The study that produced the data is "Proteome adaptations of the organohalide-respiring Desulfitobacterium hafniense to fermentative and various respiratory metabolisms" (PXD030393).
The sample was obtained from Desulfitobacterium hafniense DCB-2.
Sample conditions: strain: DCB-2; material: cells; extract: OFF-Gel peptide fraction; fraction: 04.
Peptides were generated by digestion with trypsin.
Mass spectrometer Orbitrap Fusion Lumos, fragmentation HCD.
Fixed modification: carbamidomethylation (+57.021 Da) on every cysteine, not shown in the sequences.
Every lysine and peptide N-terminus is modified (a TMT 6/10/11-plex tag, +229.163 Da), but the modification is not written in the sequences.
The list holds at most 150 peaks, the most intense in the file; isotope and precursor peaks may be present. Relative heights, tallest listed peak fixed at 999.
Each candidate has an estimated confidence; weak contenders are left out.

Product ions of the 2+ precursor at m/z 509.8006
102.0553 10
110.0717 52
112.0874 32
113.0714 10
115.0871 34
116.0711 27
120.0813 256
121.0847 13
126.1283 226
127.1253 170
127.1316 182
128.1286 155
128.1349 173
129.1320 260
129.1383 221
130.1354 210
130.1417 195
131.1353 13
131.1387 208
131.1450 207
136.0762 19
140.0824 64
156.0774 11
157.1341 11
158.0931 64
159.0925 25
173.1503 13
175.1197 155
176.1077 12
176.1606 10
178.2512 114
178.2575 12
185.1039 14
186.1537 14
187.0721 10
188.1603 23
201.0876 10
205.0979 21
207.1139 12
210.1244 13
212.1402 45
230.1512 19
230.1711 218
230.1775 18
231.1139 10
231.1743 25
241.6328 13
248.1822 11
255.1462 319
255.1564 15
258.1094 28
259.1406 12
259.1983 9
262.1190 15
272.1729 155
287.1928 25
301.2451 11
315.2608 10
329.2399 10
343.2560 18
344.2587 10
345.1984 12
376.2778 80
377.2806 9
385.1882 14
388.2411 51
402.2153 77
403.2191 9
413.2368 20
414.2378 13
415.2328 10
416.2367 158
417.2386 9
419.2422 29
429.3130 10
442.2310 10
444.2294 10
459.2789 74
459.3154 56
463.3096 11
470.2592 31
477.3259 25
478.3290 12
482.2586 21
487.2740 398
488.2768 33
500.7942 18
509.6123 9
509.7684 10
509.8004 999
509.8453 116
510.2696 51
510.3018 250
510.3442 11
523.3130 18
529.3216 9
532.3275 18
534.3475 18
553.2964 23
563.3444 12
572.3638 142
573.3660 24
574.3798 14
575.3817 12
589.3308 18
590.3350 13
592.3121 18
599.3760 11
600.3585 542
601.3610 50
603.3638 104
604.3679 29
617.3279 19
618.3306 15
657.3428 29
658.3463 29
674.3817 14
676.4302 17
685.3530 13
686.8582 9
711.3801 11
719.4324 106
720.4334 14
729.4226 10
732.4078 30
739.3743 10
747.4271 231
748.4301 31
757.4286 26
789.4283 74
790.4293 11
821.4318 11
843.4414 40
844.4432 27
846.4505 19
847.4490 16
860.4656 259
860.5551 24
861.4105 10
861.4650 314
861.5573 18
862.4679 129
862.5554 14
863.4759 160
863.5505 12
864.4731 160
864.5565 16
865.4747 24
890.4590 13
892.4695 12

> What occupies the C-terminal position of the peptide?
Arginine [R].

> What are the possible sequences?
GEALFPR, probability 0.99

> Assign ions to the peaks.
175.1197 is y1, 272.1729 is y2, 419.2422 is y3, 532.3275 is y4, 603.3638 is y5, 732.4078 is y6, 287.1928 is b1, 416.2367 is b2, 487.2740 is b3, 600.3585 is b4, 747.4271 is b5, 158.0931 is y1-NH3, 255.1462 is y2-NH3, 402.2153 is y3-NH3, 729.4226 is b5-H2O, 259.1983 is a1, 388.2411 is a2, 459.2789 is a3, 572.3638 is a4, 719.4324 is a5, 500.7942 is precursor-H2O²⁺, 509.8004 is precursor²⁺, 201.0876 is int EA, 102.0553 is imm(E), 112.0874 is imm(R-NH3), 120.0813 is imm(F), 230.1711 is cleaved tag, 126.1283 is reporter, 127.1253 is reporter, 127.1316 is reporter, 128.1286 is reporter, 128.1349 is reporter, 129.1320 is reporter, 129.1383 is reporter, 130.1354 is reporter, 130.1417 is reporter, 131.1353 is reporter, 131.1387 is reporter, 131.1450 is reporter, 121.0847 is imm(F) M+1, 231.1743 is cleaved tag M+1, 403.2191 is y3-NH3 M+1, 417.2386 is b2 M+1, 488.2768 is b3 M+1, 510.3018 is precursor²⁺ M+1, 573.3660 is a4 M+1, 601.3610 is b4 M+1, 604.3679 is y5 M+1, 720.4334 is a5 M+1, 748.4301 is b5 M+1

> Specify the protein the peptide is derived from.
Methionine--tRNA ligase (metG, B8FY31), residues 499 to 505.

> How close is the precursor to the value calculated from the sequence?
Theoretical m/z 509.7978; mass error +5.5 ppm.

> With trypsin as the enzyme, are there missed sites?
No missed cleavages.

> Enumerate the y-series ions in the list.
y1, y2, y3, y4, y5 and y6.